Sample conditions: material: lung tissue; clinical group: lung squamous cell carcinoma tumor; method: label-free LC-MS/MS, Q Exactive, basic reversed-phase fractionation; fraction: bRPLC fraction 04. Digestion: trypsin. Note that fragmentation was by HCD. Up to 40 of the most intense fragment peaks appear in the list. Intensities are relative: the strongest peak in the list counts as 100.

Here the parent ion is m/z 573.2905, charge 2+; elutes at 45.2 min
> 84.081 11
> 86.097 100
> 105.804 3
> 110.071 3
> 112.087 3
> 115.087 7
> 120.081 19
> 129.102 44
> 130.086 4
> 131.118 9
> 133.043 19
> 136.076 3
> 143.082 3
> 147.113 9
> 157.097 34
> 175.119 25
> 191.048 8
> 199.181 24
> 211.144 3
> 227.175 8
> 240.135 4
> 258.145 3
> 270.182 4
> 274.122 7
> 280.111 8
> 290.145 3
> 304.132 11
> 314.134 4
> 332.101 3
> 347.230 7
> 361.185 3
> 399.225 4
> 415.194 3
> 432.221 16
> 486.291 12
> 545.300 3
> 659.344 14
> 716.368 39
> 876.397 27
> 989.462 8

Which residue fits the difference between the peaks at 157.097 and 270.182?
The residue mass of leucine or isoleucine (L/I) is 113.084, which matches the gap of 113.085.

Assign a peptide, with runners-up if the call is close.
{"(+43.01)-LLC(+57.02)GGGIAADR": "99%"}

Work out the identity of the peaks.
86.097 -> L/I immonium, 112.087 -> R-NH3 immonium, 115.087 -> int. AA-CO, 129.102 -> a1, 133.043 -> C(cam) immonium, 143.082 -> int. AA, 157.097 -> b1, 175.119 -> y1, 270.182 -> b2, 274.122 -> int. LC(+57.02), 290.145 -> y2, 332.101 -> int. C(+57.02)GGG, 361.185 -> y3, 415.194 -> y4-NH3, 432.221 -> y4, 545.300 -> y5, 659.344 -> y7, 716.368 -> y8, 876.397 -> y9